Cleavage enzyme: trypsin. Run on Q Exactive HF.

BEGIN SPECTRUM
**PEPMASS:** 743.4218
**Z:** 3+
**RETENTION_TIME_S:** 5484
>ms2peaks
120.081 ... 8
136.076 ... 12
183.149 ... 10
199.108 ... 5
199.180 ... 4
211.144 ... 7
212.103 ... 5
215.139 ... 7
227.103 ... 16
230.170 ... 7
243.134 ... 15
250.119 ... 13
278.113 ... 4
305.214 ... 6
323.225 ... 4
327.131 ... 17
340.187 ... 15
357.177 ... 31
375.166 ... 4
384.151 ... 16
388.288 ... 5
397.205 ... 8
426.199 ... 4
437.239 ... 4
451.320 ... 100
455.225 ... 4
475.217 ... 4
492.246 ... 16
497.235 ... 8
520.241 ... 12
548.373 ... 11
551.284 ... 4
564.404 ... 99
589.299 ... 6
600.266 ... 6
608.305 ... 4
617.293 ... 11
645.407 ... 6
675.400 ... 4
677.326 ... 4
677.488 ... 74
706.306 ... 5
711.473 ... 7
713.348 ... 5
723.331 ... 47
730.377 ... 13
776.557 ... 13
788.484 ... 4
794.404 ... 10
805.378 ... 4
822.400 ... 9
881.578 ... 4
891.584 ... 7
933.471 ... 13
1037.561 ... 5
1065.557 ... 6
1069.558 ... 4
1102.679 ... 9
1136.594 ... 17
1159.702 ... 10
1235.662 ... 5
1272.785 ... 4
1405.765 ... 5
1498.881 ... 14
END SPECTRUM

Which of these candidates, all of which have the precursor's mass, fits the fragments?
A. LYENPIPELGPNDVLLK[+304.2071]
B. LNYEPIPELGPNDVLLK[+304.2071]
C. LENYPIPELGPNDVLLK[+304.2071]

LENYPIPELGPNDVLLK[+304.2071], candidate C. Matched b and y ions per candidate: 13 for A, 13 for B and 15 for C.

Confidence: firm
Assignments: y1 at 451.320, y2 at 564.404, y3 at 677.488, y4 at 776.557, y5 at 891.584, y7 at 1102.679, y8 at 1159.702, y9 at 1272.785, y11 at 1498.881, b2 at 243.134, b3 at 357.177, b4 at 520.241, b5 at 617.293, b6 at 730.377, b9 at 1069.558, b5-NH3 at 600.266, b6-NH3 at 713.348, a2 at 215.139, a4 at 492.246, a5 at 589.299, PI-CO internal at 183.149, PE-CO internal at 199.108, PI internal at 211.144, PN internal at 212.103, PE internal at 227.103, NY-CO internal at 250.119, NY internal at 278.113, PND internal at 327.131, IPE internal at 340.187, NYP internal at 375.166, GPND internal at 384.151, PNDV internal at 426.199, PIPE internal at 437.239, PELGPN internal at 608.305, immonium Y at 136.076, intact tag at 305.214